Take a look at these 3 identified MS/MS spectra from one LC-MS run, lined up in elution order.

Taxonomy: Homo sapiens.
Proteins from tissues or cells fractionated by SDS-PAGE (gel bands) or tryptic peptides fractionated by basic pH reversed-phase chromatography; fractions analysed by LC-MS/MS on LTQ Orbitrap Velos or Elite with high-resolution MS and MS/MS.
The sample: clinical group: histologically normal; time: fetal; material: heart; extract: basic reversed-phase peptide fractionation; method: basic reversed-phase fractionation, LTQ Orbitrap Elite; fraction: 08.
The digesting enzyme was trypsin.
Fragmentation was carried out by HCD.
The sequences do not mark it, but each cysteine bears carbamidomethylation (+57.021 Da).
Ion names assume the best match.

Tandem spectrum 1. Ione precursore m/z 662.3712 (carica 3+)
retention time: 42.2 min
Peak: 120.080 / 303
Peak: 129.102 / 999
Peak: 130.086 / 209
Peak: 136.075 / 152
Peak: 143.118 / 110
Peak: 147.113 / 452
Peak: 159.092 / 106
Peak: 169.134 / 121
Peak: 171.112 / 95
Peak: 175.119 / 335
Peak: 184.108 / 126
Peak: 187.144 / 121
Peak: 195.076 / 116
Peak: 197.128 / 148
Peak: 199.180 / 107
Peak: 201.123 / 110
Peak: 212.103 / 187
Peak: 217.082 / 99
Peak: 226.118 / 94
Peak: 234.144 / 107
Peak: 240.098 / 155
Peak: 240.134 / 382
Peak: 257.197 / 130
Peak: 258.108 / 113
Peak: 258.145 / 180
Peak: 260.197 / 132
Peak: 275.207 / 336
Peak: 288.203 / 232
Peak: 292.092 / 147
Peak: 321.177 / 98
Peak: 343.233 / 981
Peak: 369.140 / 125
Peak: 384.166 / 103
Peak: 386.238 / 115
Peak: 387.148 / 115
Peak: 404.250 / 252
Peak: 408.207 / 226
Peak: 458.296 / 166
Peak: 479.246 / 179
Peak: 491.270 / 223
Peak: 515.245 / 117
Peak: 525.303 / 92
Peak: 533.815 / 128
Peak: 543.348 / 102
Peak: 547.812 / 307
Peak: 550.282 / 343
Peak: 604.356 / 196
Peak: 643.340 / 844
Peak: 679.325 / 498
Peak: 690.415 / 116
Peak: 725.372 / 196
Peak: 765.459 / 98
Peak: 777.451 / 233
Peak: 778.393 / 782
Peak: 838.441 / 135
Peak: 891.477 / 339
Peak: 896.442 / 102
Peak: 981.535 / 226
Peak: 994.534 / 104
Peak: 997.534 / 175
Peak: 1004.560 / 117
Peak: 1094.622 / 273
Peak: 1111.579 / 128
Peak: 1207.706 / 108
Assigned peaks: [(147.113, "y(1)+ +K"), (234.144, "y(2)+ +S"), (321.177, "y(3)+ +S"), (408.207, "y(4)+ +S"), (479.246, "y(5)+ +A"), (550.282, "y(6)+ +A"), (679.325, "y(7)+ +Q(+0.98)"), (778.393, "y(8)+ +V"), (891.477, "y(9)+ +I"), (1004.560, "y(10)+ +L"), (257.197, "b(2)+ +KK"), (129.102, "b(2)++"), (765.459, "b(8)+"), (981.535, "b(10)+ +SE"), (491.270, "b(10)++"), (1094.622, "b(11)+ +L"), (547.812, "b(11)++"), (1207.706, "b(12)+ +I"), (604.356, "b(12)++"), (130.086, "y(1)-NH3+"), (217.082, "internal SE"), (226.118, "internal PAG")]
Peptide call: KKPAGPSVSELIVQ(+0.98)AASSSK
Probability: 0.99
Alternative assignments: none found
PTMs: deamidation on Q14 | Bond coverage: 12 of 19

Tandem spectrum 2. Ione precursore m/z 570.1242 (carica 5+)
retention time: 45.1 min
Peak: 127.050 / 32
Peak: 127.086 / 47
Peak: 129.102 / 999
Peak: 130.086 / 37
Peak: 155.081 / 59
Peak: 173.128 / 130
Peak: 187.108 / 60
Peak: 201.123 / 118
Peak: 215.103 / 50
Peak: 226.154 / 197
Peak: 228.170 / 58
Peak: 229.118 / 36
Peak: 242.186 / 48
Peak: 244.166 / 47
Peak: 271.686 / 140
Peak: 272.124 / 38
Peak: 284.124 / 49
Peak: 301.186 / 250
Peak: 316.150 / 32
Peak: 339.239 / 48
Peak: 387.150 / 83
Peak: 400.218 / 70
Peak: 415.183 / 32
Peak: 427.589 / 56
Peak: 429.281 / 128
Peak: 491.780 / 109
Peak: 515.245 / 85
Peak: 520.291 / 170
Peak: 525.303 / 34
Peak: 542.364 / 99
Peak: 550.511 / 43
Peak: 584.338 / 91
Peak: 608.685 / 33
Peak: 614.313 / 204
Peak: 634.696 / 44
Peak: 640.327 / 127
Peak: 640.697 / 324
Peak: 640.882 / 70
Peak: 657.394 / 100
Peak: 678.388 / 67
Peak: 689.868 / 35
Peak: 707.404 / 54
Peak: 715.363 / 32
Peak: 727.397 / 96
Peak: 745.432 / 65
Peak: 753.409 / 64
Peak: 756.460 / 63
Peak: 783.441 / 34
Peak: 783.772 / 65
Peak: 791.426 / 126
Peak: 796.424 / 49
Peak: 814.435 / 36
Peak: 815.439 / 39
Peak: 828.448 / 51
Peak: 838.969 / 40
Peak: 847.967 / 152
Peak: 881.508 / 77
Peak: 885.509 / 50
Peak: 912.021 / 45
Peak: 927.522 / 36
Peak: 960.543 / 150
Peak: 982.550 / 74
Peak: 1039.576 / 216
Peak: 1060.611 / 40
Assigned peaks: [(244.166, "y(2)+ +PK"), (301.186, "y(3)+ +G"), (429.281, "y(4)+ +K"), (542.364, "y(5)+ +I"), (271.686, "y(5)++"), (657.394, "y(6)+ +D"), (756.460, "y(7)+ +V"), (885.509, "y(8)+ +E"), (982.550, "y(9)+ +P"), (491.780, "y(9)++"), (1039.576, "y(10)+ +G"), (520.291, "y(10)++"), (584.338, "y(11)++ +K"), (640.882, "y(12)++ +L"), (427.589, "y(12)+++"), (791.426, "y(15)++ +EGD"), (847.967, "y(16)++ +L"), (912.021, "y(17)++ +K"), (960.543, "y(18)++ +P"), (640.697, "y(18)+++"), (678.388, "y(19)+++ +L"), (707.404, "y(20)+++ +S"), (783.441, "y(22)+++ +DI"), (228.170, "b(2)+ +VK"), (400.218, "b(4)+ +GD"), (614.313, "b(6)+ +VD"), (727.397, "b(7)+ +I"), (814.435, "b(8)+ +S"), (129.102, "y(1)-H2O+"), (130.086, "y(1)-NH3+"), (226.154, "y(2)-H2O+"), (838.969, "y(16)-H2O++"), (796.424, "b(8)-H2O+"), (127.086, "internal GP-CO"), (155.081, "internal GP"), (173.128, "internal IS-CO"), (187.108, "internal DV-CO"), (201.123, "internal IS"), (215.103, "internal DV"), (229.118, "internal DI"), (242.186, "internal KL"), (272.124, "internal GDV"), (284.124, "internal GPE"), (316.150, "internal DIS"), (339.239, "internal LPK"), (387.150, "internal GDVD"), (415.183, "internal LEGD"), (525.303, "internal PKLEG"), (640.327, "internal PKLEGD"), (783.772, "y(22)+++ isotope")]
Peptide call: VKGDVDISLPKLEGDLKGPEVDIKGPK
Probability: 0.99
Alternative assignments: none found
PTMs: none | Bond coverage: 21 of 26

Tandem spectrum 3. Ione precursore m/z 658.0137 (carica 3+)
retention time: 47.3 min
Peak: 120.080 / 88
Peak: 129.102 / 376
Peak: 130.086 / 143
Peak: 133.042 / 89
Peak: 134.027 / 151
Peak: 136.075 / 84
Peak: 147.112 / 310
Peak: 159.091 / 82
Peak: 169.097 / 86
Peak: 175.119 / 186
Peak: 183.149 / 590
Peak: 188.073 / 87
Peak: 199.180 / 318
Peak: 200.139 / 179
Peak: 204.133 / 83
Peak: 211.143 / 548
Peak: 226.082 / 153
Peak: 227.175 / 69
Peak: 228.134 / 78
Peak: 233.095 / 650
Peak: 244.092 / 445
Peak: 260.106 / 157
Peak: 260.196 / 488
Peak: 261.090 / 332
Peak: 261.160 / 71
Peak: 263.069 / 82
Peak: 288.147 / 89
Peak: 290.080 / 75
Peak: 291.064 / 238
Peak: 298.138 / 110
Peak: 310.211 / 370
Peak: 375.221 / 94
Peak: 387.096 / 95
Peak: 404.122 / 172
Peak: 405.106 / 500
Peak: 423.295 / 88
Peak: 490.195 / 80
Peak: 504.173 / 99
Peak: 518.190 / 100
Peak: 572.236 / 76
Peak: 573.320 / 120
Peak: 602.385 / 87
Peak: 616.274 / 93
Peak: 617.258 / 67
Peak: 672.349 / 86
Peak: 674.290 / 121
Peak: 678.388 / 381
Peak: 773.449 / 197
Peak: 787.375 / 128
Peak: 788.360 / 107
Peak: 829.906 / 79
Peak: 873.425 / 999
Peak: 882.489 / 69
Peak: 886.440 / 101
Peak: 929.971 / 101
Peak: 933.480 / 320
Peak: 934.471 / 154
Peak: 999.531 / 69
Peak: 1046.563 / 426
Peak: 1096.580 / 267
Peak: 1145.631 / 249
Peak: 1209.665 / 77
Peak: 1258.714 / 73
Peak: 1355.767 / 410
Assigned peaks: [(147.112, "y(1)+ +K"), (260.196, "y(2)+ +I"), (375.221, "y(3)+ +D"), (602.385, "y(5)+ +KV"), (773.449, "y(7)+ +GN"), (933.480, "y(8)+ +C"), (1046.563, "y(9)+ +L"), (1145.631, "y(10)+ +V"), (573.320, "y(10)++"), (1258.714, "y(11)+ +I"), (1355.767, "y(12)+ +P"), (678.388, "y(12)++"), (260.106, "b(2)+ +VC"), (504.173, "b(4)+ +EN(+0.98)"), (617.258, "b(5)+ +I"), (129.102, "y(1)-H2O+"), (130.086, "y(1)-NH3+"), (310.211, "internal PIV"), (387.096, "internal CEN(+0.98)-H2O"), (405.106, "internal CEN(+0.98)"), (423.295, "internal IPIV"), (518.190, "internal CEN(+0.98)I"), (133.042, "imm C(cam)")]
Peptide call: VCEN(+0.98)IPIVLCGNKVDIK
Probability: 0.98
Alternative assignments: none found
PTMs: deamidation on N4 | Bond coverage: 12 of 16